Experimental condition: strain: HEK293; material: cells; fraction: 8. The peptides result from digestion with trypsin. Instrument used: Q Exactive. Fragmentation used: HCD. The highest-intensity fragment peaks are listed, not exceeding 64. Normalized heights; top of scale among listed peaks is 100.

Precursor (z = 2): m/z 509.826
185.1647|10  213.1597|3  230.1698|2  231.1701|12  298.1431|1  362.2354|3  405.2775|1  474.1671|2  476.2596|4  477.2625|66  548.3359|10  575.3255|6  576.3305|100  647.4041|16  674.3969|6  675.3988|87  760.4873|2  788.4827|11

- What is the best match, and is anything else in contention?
  1. (+304.21)-GDVVIVL - 98%

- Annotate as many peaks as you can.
    231.1701 y2
  362.2354 b1
  477.2625 b2
  576.3305 b3
  675.3988 b4
  788.4827 b5
  213.1597 y2-H2O
  548.3359 a3
  647.4041 a4
  760.4873 a5

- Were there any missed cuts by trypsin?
  No site was missed.

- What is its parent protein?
  Pyruvate kinase PKM (PKM, P14618), residues 506 to 512 (other genes whose proteins hold it: 1).

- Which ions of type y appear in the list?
  y2.